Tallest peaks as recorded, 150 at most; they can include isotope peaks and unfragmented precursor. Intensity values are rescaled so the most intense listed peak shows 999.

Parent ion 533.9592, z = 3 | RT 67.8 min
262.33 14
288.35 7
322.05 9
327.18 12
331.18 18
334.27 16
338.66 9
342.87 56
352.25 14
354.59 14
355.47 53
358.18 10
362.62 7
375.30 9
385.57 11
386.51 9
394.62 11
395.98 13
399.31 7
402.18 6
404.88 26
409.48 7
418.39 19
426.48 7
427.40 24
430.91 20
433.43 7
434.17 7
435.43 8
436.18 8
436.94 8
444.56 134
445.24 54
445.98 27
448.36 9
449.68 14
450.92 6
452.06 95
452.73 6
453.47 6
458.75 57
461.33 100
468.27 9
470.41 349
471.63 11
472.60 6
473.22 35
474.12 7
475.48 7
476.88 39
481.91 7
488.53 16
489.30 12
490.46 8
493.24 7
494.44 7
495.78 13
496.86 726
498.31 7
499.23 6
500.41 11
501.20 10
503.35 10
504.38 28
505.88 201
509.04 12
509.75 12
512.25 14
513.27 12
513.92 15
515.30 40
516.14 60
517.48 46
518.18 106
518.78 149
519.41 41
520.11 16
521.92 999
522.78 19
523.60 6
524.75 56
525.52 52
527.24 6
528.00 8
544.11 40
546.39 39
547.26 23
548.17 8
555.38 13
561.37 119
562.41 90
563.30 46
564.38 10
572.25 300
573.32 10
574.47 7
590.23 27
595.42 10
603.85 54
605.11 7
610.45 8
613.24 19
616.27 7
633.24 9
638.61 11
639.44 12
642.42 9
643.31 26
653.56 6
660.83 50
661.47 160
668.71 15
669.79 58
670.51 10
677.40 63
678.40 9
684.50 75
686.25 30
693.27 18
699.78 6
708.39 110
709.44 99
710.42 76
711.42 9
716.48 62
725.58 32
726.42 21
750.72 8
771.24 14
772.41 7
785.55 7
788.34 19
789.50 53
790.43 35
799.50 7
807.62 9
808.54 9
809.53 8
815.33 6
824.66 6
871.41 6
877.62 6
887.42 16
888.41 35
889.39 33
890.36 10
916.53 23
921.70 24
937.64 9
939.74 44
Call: EVFDVAPGTPVLLDK (secure, 99%)
PTMs: none
Theoretical neutral mass: 1598.8556 Da
Explained intensity: 32%
Cleavages seen: 3 of 14
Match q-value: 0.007
Measured neutral mass: 1598.856 Da
Order not shown by the fragments: E1-V5, P7-T9, P10-K15
Matched peaks:
y10-H2O 2+: 496.86
y9 2+: 470.41
b5-H2O: 572.25
y10 2+: 505.88
b6: 661.47
y9-H2O 2+: 461.33
y6: 684.50
b4-H2O: 473.22
b5: 590.23
b6-H2O: 643.31
b9: 916.53
b5-H2O isotope: 573.32
b4-H2O isotope: 474.12

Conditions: The sample: organism: Lentimonas sp; material: cells; extract: soluble proteins, in-gel tryptic digest. Cleaved with trypsin. The fragmentation method was CID, and the measurements were made on LTQ Orbitrap. The fragment scans are low resolution (about ±0.5 m/z).